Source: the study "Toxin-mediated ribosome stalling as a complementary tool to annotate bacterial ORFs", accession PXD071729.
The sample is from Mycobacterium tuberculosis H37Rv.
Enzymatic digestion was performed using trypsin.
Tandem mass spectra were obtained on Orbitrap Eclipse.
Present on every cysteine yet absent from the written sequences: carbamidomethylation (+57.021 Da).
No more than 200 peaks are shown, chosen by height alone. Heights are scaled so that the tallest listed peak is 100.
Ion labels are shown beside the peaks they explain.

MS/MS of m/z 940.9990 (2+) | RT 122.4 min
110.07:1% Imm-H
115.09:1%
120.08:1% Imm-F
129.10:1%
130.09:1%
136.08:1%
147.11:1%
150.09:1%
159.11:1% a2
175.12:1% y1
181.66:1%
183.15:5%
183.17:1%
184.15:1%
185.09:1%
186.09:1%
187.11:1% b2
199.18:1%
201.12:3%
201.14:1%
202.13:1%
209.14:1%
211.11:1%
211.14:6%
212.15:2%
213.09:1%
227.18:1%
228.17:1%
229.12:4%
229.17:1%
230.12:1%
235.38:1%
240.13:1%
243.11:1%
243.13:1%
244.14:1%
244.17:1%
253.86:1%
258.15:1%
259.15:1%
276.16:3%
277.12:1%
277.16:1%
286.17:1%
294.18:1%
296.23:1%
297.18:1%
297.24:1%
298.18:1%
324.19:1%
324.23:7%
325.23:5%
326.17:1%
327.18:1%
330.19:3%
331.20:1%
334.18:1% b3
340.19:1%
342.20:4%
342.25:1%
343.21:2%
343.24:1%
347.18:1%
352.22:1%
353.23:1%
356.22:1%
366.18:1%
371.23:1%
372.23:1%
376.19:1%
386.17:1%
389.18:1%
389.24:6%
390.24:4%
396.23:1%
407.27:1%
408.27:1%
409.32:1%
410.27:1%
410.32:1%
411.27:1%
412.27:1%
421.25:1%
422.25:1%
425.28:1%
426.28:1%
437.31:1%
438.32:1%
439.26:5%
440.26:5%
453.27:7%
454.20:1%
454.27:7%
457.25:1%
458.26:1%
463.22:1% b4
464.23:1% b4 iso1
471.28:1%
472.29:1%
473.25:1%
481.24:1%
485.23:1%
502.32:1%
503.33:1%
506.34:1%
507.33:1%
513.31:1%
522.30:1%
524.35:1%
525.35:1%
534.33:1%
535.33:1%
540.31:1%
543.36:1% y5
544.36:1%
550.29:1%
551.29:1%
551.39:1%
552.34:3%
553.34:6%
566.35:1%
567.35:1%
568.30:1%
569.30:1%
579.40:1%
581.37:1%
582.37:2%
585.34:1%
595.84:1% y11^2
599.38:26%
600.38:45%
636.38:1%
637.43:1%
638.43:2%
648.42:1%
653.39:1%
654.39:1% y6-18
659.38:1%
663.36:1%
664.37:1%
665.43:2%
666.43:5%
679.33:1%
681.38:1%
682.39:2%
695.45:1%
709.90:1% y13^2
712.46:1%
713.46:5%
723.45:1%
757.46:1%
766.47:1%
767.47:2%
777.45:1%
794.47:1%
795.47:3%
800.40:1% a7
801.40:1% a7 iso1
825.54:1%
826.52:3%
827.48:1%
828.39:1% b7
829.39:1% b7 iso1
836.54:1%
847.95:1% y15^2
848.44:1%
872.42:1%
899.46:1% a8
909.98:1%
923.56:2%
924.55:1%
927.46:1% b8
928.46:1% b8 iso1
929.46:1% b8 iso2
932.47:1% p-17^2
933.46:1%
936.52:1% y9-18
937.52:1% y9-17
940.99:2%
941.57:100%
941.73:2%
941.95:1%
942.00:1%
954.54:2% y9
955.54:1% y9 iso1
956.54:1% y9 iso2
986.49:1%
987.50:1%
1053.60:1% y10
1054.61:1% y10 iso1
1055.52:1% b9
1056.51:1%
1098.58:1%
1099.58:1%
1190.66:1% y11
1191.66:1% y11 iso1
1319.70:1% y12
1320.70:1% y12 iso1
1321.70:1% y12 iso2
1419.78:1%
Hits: {"SVFEVEHVQPGEGVIVR": "probable, 90%"}
PTMs: none
Calculated mass: 1879.9792 Da
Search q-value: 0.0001
Protein match: Uncharacterized protein (Rv0613c, I6Y897)
Precursor neutral mass: 1879.983 Da